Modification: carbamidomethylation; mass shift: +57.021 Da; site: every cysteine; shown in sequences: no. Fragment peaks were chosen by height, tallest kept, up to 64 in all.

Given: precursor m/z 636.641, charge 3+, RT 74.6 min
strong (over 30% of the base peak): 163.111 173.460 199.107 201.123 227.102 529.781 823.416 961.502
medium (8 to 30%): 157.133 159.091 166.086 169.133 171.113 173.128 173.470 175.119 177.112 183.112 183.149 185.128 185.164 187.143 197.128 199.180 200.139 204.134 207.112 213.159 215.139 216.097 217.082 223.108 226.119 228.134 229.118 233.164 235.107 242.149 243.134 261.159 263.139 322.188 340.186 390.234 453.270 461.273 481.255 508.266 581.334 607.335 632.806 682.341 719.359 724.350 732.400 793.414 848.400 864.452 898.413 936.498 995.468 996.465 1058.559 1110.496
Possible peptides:
- EVYGNTDAPPAWVWFR (confidence 99%)
Chemical formula: C91H122N22O24
Calculated monoisotopic mass: 1906.9002 Da
Matched intensity: 29%
Cleavages seen: 9 of 15
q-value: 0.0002
Precursor neutral mass: 1906.901 Da
Stretches of unproven order: E1-V2, Y3-A8
Annotation: 961.502 [y7], 529.781 [y8 2+], 201.123 [a2], 159.091 [imm W], 508.266 [y3], 175.119 [y1], 1058.559 [y8], 793.414 [y5], 864.452 [y6], 229.118 [b2], 607.335 [y4], 481.255 [y7 2+], 322.188 [y2]

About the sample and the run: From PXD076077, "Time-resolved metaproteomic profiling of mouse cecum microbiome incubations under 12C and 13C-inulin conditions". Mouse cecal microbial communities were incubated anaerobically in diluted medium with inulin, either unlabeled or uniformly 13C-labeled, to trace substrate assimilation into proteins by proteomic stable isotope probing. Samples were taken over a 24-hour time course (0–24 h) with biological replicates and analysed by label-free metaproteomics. The digest was prepared with trypsin. MS/MS on Orbitrap Fusion, fragmentation by HCD.